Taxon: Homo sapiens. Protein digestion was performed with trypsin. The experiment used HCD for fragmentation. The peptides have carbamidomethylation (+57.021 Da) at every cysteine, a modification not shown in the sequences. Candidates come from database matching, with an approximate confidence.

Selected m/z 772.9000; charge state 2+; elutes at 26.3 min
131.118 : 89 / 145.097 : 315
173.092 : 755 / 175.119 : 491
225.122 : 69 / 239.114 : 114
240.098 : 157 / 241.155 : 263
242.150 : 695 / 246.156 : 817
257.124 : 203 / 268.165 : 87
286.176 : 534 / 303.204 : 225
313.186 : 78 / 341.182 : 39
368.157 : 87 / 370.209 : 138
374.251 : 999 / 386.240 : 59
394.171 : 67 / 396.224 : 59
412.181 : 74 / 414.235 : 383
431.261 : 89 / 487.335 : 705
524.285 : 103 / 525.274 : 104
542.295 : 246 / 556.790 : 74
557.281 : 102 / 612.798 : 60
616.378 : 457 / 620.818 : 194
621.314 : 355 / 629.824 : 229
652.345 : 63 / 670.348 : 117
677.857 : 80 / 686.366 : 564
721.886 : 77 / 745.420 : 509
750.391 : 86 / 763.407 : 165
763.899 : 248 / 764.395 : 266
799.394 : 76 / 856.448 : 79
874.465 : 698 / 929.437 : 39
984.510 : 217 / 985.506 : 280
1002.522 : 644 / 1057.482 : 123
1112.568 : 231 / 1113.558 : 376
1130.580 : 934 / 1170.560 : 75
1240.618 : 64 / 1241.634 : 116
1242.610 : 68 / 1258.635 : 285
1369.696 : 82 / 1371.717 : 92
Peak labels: 145.097 a2, 173.092 b2, 175.119 y1, 242.150 internal LQ, 246.156 y2, 257.124 internal QQ, 268.165 b3-18, 286.176 b3, 313.186 internal ALQ, 370.209 internal LQQ, 374.251 y3, 386.240 a4, 396.224 b4-18, 414.235 b4, 487.335 y4, 524.285 b5-18, 542.295 b5, 556.790 y9-18^2+, 557.281 y9-17^2+, 616.378 y5, 620.818 y10-18^2+, 621.314 y10-17^2+, 629.824 y10^2+, 652.345 b6-18, 670.348 b6, 677.857 y11-17^2+, 686.366 y11^2+, 721.886 y12^2+, 745.420 y6, 763.407 p-18^2+, 763.899 p-17^2+, 764.395 p-17^2+ isotope, 799.394 b7, 856.448 y7-18, 874.465 y7, 984.510 y8-18, 985.506 y8-18 isotope, 1002.522 y8, 1057.482 b9, 1112.568 y9-18, 1113.558 y9-17, 1130.580 y9, 1170.560 b10, 1240.618 y10-18, 1258.635 y10, 1369.696 b12, 1371.717 y11
Top candidate: TALQQQEEEIKAR at M+1
Confidence in the match: 0.90
Modified residues: none | Elemental formula: C64H110N20O24 | Calculated monoisotopic mass: 1542.8002 Da | Bond coverage: 12 of 12 | From protein: KN motif and ankyrin repeat domain-containing protein 4 (KANK4, Q5T7N3) | Neutral mass: 1543.785 Da (M+1 peak) | Residues the ladder does not order: none